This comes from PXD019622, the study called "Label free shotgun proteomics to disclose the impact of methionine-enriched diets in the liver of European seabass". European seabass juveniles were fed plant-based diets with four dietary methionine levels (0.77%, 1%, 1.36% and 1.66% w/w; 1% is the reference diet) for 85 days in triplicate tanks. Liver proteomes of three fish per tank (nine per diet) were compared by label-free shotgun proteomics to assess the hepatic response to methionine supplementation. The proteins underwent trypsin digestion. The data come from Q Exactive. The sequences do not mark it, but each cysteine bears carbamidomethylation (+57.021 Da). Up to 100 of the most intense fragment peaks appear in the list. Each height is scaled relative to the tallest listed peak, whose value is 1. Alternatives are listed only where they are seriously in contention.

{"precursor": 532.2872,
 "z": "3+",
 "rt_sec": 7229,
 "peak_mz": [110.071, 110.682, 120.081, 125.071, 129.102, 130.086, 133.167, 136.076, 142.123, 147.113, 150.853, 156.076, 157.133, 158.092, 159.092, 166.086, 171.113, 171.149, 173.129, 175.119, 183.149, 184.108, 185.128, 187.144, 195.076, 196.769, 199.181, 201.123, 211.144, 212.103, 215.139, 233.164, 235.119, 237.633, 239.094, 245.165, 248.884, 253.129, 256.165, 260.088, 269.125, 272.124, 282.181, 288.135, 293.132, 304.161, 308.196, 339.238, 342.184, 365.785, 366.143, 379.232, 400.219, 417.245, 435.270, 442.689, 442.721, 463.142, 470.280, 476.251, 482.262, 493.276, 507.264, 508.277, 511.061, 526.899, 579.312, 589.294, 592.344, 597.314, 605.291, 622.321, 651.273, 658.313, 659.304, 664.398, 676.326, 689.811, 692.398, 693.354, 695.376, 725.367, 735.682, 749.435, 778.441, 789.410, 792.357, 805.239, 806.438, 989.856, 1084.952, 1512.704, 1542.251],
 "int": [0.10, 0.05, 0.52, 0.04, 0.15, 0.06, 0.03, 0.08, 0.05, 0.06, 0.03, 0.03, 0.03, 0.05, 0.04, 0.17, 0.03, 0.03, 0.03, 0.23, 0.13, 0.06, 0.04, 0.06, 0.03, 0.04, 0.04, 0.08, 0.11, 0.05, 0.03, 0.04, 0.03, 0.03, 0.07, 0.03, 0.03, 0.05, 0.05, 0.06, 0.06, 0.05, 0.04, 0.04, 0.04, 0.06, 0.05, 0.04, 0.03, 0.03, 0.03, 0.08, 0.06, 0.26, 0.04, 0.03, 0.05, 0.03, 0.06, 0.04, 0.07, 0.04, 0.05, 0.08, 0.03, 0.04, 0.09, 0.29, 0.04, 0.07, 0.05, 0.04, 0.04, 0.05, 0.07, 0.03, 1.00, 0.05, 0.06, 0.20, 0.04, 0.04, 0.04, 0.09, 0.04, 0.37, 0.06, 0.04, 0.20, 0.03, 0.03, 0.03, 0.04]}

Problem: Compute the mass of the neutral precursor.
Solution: It comes to 1593.840 Da, via (m/z − 1.00728) × 3.

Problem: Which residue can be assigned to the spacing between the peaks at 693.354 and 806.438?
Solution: The peaks are 113.084 apart, matching leucine or isoleucine (L/I) with residue mass 113.084.

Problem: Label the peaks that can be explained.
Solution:
157.133: int(LA-CO)
158.092: y1-NH3
173.129: int(LS-CO)
175.119: y1
183.149: int(PL-CO)
184.108: a2
185.128: int(LA)
195.076: b2-NH3
201.123: int(LS)
211.144: int(PL)
212.103: b2
260.088: int(SGD)
272.124: int(AEA)
282.181: int(PLA)
304.161: y2
308.196: int(PPL)
379.232: int(PPLA)
400.219: y3-NH3
417.245: y3
476.251: b5-NH3
482.262: int(PLAEA)
493.276: b5
508.277: int(PPLAE)
579.312: int(PPLAEA)
589.294: y5
605.291: b6-NH3
622.321: b6
658.313: y6-H2O
659.304: y6-NH3
676.326: y6
693.354: b7
778.441: a8
789.410: y7
806.438: b8

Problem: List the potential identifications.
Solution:
* NPPLAEALLSGDLER	99%

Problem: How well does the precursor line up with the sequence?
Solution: The theoretical value, m/z 532.2860, yields a relative error of +2.2 ppm.